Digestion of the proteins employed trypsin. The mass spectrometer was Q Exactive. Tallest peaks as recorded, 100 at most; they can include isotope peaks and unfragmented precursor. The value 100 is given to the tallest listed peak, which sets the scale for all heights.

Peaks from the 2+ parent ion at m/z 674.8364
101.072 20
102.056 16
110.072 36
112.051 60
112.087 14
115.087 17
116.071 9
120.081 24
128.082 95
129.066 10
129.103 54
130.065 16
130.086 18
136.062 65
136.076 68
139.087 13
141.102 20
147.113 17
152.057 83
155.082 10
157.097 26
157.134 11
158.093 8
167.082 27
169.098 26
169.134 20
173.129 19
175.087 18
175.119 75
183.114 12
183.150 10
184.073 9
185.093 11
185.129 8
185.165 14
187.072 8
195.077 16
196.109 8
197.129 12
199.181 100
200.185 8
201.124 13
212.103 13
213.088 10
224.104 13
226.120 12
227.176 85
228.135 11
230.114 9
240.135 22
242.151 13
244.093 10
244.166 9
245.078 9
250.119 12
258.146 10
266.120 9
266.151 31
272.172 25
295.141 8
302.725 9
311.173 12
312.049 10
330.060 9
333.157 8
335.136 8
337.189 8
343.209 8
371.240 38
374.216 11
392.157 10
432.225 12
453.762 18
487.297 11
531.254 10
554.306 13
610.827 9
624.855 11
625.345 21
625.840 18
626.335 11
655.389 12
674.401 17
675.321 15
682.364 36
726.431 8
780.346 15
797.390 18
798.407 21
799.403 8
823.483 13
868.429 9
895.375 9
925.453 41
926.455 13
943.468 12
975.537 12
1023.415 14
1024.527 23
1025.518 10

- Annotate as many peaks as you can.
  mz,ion
175.119,y1
371.240,y3
780.346,y7
895.375,y8
1023.415,y10
227.176,b2
158.093,y1-NH3
554.306,y5-H3PO4
625.345,y6-H3PO4
682.364,y7-H3PO4
797.390,y8-H3PO4
868.429,y9-H3PO4
925.453,y10-H3PO4
1024.527,y11-H3PO4
199.181,a2
228.135,int VGA
244.093,int GAD
112.087,immonium R-NH3
200.185,a2 13C
926.455,y10-H3PO4 13C

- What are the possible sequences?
  LLVGADGANS[Phospho]PVR, almost certain

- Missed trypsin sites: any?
  The peptide contains none.